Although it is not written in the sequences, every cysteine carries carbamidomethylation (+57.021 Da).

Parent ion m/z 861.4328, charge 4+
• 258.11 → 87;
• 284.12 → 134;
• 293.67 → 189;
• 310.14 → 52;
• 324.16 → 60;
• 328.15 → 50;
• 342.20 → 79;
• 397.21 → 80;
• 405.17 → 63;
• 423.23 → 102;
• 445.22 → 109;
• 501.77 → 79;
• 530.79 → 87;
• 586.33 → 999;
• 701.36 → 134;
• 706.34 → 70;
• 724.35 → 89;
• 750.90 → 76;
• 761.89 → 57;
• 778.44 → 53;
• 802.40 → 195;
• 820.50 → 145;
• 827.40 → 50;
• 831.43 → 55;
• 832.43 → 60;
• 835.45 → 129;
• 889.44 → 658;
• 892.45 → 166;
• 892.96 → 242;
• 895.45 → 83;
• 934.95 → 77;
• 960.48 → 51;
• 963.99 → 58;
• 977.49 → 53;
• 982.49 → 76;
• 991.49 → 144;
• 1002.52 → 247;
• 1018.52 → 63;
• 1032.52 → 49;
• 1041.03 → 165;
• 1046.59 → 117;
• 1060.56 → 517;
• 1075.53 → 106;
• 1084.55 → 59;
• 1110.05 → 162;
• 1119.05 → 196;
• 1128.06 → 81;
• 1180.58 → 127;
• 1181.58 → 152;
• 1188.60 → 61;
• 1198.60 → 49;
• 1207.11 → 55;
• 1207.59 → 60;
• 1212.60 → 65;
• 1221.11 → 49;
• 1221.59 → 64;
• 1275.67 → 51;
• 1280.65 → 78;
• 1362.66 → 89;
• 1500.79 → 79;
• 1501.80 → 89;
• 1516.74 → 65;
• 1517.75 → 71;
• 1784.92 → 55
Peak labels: y_5 = 586.33, y_5(2+) = 293.67, y_6 +D = 701.36, y_7 +T = 802.40, y_8 +S = 889.44, y_8(2+) = 445.22, y_9 +L = 1002.52, y_9(2+) = 501.77, y_10 +W = 1188.60, y_12 +SS = 1362.66, y_15(2+) +SLV = 831.43, y_16(2+) +Q = 895.45, y_17(2+) +H = 963.99, y_22(2+) = 1198.60, b_9 = 960.48, b_15 = 1516.74, b_16(2+) +H = 827.40, b_18(2+) +QS = 934.95, b_19(2+) +L = 991.49, b_20(2+) +V = 1041.03, b_21(2+) +S = 1084.55, b_22(2+) +S = 1128.06, b_23(2+) +W = 1221.11, b_3-H2O = 258.11, b_4-H2O = 405.17, b_19-H2O(2+) = 982.49, b_20-NH3(2+) = 1032.52, b_21-H2O(2+) = 1075.53, b_22-H2O(2+) = 1119.05, internal DPA = 284.12, b_15+i = 1517.75
Top candidate: SSTFLSHSLSNQAGVHQSLVSSWLSTDPAKDR - 90%
PTMs: none
Chemical formula: C148H232N44O51
Precursor mass error: +3.1 ppm
Backbone bonds with an ion: 15 of 31
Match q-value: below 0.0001
Stretches of unproven order: S1-L9, N11-V15, P28-R32

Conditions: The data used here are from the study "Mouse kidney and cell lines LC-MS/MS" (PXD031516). The sample under study is from Mus musculus. Sample details: genotype: wild type. Digestion was done with trypsin. The peptide ions were fragmented by HCD.